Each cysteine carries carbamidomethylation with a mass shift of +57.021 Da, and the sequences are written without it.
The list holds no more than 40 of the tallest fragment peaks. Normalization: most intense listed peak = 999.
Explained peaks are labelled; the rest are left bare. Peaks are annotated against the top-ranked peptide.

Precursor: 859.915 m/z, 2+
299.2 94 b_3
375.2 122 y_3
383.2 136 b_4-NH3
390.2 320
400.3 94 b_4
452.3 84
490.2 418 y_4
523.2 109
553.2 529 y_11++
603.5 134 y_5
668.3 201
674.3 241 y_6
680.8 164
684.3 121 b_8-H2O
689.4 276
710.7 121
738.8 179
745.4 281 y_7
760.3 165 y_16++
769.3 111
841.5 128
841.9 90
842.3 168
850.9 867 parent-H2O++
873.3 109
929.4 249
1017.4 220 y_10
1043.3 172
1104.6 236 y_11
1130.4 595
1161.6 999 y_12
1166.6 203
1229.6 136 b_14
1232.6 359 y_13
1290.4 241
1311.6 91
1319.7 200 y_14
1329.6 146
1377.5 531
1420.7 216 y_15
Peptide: QAVTSAGSGSQAALDAER [almost certain]
PTMs: none | Molecular formula: C68H115N23O29 | Share of listed intensity explained: 56% | Bond coverage: 12 of 17 | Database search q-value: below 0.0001 | Source protein: Thioredoxin domain-containing protein (AB1Y20_015112, A0AB34JXH3) | Residues: 549-566 | Neutral mass: 1717.815 Da | Residues whose order the peaks leave open: Q1-A2, G9-Q11, A16-R18

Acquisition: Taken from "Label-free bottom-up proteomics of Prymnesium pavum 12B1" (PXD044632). In terms of species, the sample is from Prymnesium parvum. Conditions of this sample: strain: 12B1; material: lyophilized cell pellet; extract: tryptic peptides (urea/SDS lysate). The digestion used trypsin. Instrument: Orbitrap Fusion, CID. Expect fragment mass errors of up to 0.5 m/z.